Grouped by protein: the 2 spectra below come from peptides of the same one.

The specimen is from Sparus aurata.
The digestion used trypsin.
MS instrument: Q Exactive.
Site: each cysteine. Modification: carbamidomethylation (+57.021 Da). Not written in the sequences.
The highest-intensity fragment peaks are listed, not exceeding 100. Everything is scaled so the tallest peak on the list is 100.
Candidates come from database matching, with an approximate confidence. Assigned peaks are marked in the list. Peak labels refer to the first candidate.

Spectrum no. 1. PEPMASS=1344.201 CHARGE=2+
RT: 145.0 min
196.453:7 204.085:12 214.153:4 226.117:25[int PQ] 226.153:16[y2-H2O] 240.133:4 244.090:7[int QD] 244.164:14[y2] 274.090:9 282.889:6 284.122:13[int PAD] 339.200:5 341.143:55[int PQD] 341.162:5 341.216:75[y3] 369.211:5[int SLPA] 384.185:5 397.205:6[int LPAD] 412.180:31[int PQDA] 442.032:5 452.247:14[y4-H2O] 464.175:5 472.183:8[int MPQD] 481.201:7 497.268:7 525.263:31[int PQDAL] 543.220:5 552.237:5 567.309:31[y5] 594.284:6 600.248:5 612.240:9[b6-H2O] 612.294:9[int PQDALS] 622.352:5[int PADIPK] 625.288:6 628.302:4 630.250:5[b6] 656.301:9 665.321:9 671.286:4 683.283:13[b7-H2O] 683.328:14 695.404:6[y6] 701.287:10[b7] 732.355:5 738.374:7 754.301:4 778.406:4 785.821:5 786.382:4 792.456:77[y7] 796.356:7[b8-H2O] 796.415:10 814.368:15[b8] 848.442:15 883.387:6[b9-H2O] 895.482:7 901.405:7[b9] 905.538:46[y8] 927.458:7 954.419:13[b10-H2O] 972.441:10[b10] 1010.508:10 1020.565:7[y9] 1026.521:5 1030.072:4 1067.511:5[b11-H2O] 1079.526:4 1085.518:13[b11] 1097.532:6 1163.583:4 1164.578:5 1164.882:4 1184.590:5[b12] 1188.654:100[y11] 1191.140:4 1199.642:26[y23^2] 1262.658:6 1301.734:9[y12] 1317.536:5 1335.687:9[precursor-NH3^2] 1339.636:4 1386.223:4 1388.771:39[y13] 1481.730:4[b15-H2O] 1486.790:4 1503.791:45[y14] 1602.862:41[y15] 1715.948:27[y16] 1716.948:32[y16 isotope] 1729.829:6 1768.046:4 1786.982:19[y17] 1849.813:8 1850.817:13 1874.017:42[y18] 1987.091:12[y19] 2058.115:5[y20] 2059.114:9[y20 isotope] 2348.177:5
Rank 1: SAMPQDALSALVDSLPADIPKPEPPK
P(correct): 0.99

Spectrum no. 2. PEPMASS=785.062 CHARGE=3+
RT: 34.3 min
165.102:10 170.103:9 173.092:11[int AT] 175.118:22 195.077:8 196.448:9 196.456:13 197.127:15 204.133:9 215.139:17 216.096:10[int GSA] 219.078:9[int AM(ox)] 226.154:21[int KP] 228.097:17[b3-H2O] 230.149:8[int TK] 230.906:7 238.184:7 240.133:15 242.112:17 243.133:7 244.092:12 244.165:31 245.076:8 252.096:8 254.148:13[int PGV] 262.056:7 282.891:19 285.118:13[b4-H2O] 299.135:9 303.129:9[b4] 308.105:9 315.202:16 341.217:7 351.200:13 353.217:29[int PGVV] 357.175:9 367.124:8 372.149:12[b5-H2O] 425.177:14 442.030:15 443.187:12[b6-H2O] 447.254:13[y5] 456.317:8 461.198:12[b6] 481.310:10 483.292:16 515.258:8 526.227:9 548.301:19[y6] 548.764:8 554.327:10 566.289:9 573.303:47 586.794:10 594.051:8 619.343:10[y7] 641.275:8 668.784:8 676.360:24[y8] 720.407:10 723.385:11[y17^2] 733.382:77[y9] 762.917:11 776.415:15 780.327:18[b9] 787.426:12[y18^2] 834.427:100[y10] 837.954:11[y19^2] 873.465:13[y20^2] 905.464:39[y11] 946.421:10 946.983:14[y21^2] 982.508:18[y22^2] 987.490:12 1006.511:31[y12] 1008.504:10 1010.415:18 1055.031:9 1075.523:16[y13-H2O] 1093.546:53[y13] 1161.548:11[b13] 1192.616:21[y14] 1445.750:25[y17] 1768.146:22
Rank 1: ASSGSAM(ox)ATKPGVVSTATGGATGSGVK
P(correct): 0.99

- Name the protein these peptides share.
  Calpastatin (cast, A0A671UB59).

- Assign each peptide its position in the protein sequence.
  ASSGSAMATKPGVVSTATGGATGSGVK (50-76), SAMPQDALSALVDSLPADIPKPEPPK (380-405).

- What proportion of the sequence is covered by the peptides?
  The peptides cover 53 of the 1064 residues, i.e. 5%.